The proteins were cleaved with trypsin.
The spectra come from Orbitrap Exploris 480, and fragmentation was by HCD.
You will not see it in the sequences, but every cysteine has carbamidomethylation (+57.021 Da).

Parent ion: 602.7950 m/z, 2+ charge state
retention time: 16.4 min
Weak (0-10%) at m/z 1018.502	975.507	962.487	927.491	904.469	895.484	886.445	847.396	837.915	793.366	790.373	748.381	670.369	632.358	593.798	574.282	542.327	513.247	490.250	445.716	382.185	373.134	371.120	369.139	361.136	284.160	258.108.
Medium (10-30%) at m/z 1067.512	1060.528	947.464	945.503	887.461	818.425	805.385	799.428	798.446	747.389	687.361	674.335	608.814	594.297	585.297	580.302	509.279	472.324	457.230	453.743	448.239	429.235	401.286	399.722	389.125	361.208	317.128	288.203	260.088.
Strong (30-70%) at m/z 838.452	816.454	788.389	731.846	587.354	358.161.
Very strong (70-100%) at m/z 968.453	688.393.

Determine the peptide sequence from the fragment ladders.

Precursor at m/z 602.7950 and 2+, hence neutral mass 1203.575 Da.

y series (read from the C-terminus; start 19.018, water plus a proton):
y2 288.203: +269.185 = a gap (could be L/I + R, in either order)
y3 401.286: +113.083 = L/I
y4 472.324: +71.038 = A
y5 587.354: +115.030 = D
y6 688.393: +101.039 = T
y7 816.454: +128.061 = Q
y8 945.503: +129.049 = E
y9 1060.528: +115.025 = D
Difference between MH+ and the last y ion: 144.05 = a gap (could be G + S, in either order)

In the b series, reading runs from the N-terminus and begins at a proton (1.007):
b ion 260.088: +259.081 = a gap (could be C(+57.02) + V, or M + Q, in either order)
b ion 389.125: +129.037 = E

What the steps support is [144.05 Da]DEQTDAL[269.185 Da]; they leave the rest open. L stands for leucine or isoleucine, which have the same mass.

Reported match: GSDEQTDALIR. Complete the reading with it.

Gap 144.05 -> GS (144.053)
Gap 269.185 -> IR (269.185)
The peptide's calculated mass is 1203.573 Da.

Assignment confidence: very high
Fragment ions: b3 (260.088), y2 (288.203), a4 (361.136), b4-H2O (371.120), internal-DEQ (373.134), b4 (389.125), y7-H2O(2+) (399.722), y3 (401.286), y4 (472.324), y10(2+) (574.282), y5 (587.354), y6 (688.393), y7-H2O (798.446), y7-NH3 (799.428), y7 (816.454), y8-H2O (927.491), y8 (945.503), y9 (1060.528)